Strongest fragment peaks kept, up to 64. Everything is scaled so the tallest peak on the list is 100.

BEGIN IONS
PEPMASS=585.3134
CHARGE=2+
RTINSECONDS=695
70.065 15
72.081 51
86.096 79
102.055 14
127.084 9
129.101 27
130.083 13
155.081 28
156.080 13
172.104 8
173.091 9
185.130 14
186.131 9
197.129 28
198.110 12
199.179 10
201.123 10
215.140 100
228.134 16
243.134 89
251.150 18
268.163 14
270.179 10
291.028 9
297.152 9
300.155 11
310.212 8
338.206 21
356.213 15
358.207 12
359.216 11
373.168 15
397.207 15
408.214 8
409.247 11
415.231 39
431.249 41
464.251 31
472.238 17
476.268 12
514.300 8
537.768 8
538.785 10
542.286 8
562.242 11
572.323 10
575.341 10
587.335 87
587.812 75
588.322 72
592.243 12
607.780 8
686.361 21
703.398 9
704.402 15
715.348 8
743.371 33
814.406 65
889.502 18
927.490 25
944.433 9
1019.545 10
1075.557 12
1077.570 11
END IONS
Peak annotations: a2 215.14; b2 243.13; imm. L/I 86.10; y9 814.41; imm. V 72.08; y4 415.23; y8 743.37; y10^2+ 464.25; int(GP) 155.08; y1-H2O 129.10; y10 927.49; b3-H2O 338.21; b3 356.21; imm. P 70.07; a1 102.06; int(IA) 185.13; y3 358.21; b4-H2O 409.25; y5 514.30
Putative peptide: EIIAGN(deam)GVGPNK
Estimated probability: 0.85
Elemental formula: C50H84N14O18
Calculated mass: 1168.6088 Da
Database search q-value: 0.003
Neutral mass: 1168.612 Da

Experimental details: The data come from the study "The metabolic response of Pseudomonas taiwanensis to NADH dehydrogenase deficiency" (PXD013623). Biological source: Pseudomonas taiwanensis. Sample details: strain: VLB120; material: cells. Peptides were generated by digestion with trypsin. Data were collected on 6550 iFunnel Q-TOF LC/MS.